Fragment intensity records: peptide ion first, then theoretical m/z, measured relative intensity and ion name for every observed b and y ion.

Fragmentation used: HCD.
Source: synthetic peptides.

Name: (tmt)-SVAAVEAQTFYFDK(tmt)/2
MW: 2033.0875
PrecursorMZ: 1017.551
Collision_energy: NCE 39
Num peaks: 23
317.202 539 b(1)
376.276 999 y(1)
416.271 480 b(2)
487.308 659 b(3)
491.303 200 y(2)
558.345 799 b(4)
638.371 220 y(3)
657.413 370 b(5)
786.456 350 b(6)
801.434 160 y(4)
857.493 160 b(7)
948.503 80 y(5)
985.552 100 b(8)
1049.551 90 y(6)
1086.599 40 b(9)
1177.609 30 y(7)
1233.668 10 b(10)
1248.646 50 y(8)
1377.689 50 y(9)
1396.731 10 b(11)
1476.757 10 y(10)
1547.794 10 y(11)
1618.831 10 y(12)

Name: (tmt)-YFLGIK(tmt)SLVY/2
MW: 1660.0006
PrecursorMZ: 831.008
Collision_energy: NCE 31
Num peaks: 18
281.150 10 y(2)
393.234 240 b(1)
394.234 40 y(3)
540.302 210 b(2)
590.878 180 b(6)²⁺
634.394 290 b(7)²⁺
634.894 200 y(9)²⁺
653.386 180 b(3)
690.936 719 b(8)²⁺
710.407 100 b(4)
740.471 999 b(9)²⁺
823.492 140 b(5)
838.524 150 y(5)
951.608 50 y(6)
1008.629 220 y(7)
1121.713 120 y(8)
1180.749 10 b(6)
1268.782 180 y(9)

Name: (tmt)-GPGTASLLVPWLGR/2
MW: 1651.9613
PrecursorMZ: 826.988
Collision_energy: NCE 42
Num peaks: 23
175.119 749 y(1)
232.140 300 y(2)
287.192 899 b(1)
345.224 210 y(3)
384.244 60 b(2)
441.266 180 b(3)
531.304 70 y(4)
542.314 310 b(4)
613.351 310 b(5)
628.357 999 y(5)
700.383 699 b(6)
727.425 180 y(6)
813.467 869 b(7)
840.509 160 y(7)
926.551 679 b(8)
953.593 80 y(8)
1025.619 270 b(9)
1040.625 130 y(9)
1111.662 110 y(10)
1212.710 50 y(11)
1269.731 50 y(12)
1366.784 120 y(13)
1478.857 40 b(13)

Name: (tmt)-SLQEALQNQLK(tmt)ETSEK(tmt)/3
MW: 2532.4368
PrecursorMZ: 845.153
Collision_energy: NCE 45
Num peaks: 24
317.202 889 b(1)
376.276 490 y(1)
430.286 500 b(2)
505.318 130 y(2)
558.345 629 b(3)
590.353 30 y(6)²⁺
592.350 210 y(3)
646.895 40 y(7)²⁺
687.387 999 b(4)
693.398 250 y(4)
710.924 10 y(8)²⁺
758.425 869 b(5)
767.946 20 y(9)²⁺
822.441 220 y(5)
856.509 20 b(11)²⁺
871.509 310 b(6)
988.557 10 y(13)²⁺
999.567 160 b(7)
1113.610 120 b(8)
1179.698 60 y(6)
1241.669 60 b(9)
1292.783 30 y(7)
1354.753 30 b(10)
1534.884 10 y(9)

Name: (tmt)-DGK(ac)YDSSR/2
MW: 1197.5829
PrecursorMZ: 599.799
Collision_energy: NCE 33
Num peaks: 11
175.119 250 y(1)
345.197 240 b(1)
349.183 999 y(3)
402.219 40 b(2)
572.324 210 b(3)
627.273 40 y(5)
735.387 110 b(4)
850.414 759 b(5)
854.400 200 y(7)
937.446 90 b(6)
1024.479 90 b(7)

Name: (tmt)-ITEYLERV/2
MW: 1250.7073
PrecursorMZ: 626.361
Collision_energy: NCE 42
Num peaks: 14
118.086 33 y(1)
274.187 329 y(2)
343.254 428 b(1)
403.230 33 y(3)
444.302 176 b(2)
516.314 44 y(4)
567.821 88 b(7)²⁺
573.345 999 b(3)
679.377 230 y(5)
736.408 790 b(4)
808.420 77 y(6)
849.492 296 b(5)
909.468 230 y(7)
978.535 187 b(6)

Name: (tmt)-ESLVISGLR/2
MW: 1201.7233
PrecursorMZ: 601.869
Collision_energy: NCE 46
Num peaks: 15
175.119 739 y(1)
288.203 50 y(2)
345.224 80 y(3)
359.213 320 b(1)
432.257 110 y(4)
446.245 619 b(2)
545.341 90 y(5)
559.329 999 b(3)
644.409 70 y(6)
658.397 679 b(4)
757.493 40 y(7)
771.481 100 b(5)
844.525 140 y(8)
858.513 50 b(6)
915.535 30 b(7)

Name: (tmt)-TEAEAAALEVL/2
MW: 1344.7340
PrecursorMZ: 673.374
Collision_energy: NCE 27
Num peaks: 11
132.102 58 y(1)
231.170 246 y(2)
360.213 29 y(3)
473.297 14 y(4)
660.340 58 b(4)
731.377 130 b(5)
802.414 333 b(6)
873.452 999 b(7)
986.536 203 b(8)
1115.578 376 b(9)
1214.647 14 b(10)

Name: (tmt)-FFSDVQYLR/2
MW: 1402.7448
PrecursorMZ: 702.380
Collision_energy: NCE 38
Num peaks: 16
175.119 999 y(1)
288.203 120 y(2)
377.239 500 b(1)
451.266 70 y(3)
524.307 130 b(2)
579.325 50 y(4)
611.339 60 b(3)
678.393 679 y(5)
726.366 799 b(4)
793.420 40 y(6)
825.434 200 b(5)
880.452 80 y(7)
953.493 230 b(6)
1027.521 130 y(8)
1116.556 70 b(7)
1229.640 40 b(8)

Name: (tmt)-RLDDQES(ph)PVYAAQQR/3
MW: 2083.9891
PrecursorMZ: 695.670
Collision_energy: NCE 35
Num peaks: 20
175.119 320 y(1)
193.639 20 b(1)²⁺
303.178 30 y(2)
307.695 659 b(3)²⁺
365.208 999 b(4)²⁺
386.271 30 b(1)
429.238 130 b(5)²⁺
431.236 70 y(3)
466.751 40 y(8)²⁺
493.759 220 b(6)²⁺
499.355 20 b(2)
502.273 170 y(4)
573.310 300 y(5)
614.382 50 b(3)
729.409 110 b(4)
736.374 490 y(6)
835.442 130 y(7)
857.468 30 b(5)
932.495 519 y(8)
986.510 40 b(6)

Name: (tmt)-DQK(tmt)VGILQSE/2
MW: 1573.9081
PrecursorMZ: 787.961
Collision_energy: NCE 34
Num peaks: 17
148.060 70 y(1)
235.092 60 y(2)
345.197 270 b(1)
363.151 60 y(3)
473.256 60 b(2)
493.805 559 b(5)²⁺
550.347 959 b(6)²⁺
606.889 919 b(7)²⁺
670.919 999 b(8)²⁺
714.435 280 b(9)²⁺
830.514 100 b(3)
929.582 70 b(4)
986.604 110 b(5)
1099.688 120 b(6)
1102.667 20 y(8)
1212.772 100 b(7)
1230.725 70 y(9)

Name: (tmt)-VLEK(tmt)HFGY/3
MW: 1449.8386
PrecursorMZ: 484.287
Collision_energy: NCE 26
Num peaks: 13
182.081 50 y(1)
239.103 50 y(2)
329.239 10 b(1)
386.171 80 y(3)
440.748 40 y(5)²⁺
442.323 10 b(2)
464.815 410 b(4)²⁺
523.230 20 y(4)
533.345 999 b(5)²⁺
561.811 10 y(7)²⁺
571.365 50 b(3)
606.879 40 b(6)²⁺
635.390 30 b(7)²⁺

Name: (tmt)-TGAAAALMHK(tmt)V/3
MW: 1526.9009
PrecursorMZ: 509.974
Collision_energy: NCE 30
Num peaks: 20
306.705 999 y(3)²⁺
331.218 20 b(1)
372.225 397 y(4)²⁺
428.767 153 y(5)²⁺
459.276 51 b(3)
464.286 82 y(6)²⁺
475.344 887 y(2)
499.805 20 y(7)²⁺
527.289 296 b(9)²⁺
530.314 194 b(4)
535.323 10 y(8)²⁺
599.352 20 y(10)²⁺
601.351 367 b(5)
612.403 856 y(3)
672.388 897 b(6)
743.444 285 y(4)
785.472 520 b(7)
856.528 51 y(5)
916.512 265 b(8)
927.565 10 y(6)

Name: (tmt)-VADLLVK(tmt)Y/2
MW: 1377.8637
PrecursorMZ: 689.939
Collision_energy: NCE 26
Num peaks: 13
329.239 270 b(1)
400.276 70 b(2)
515.303 559 b(3)
539.339 220 y(2)
599.402 999 b(7)²⁺
628.387 160 b(4)
638.407 240 y(3)
741.471 270 b(5)
751.492 190 y(4)
840.539 200 b(6)
864.576 779 y(5)
979.603 180 y(6)
1050.640 350 y(7)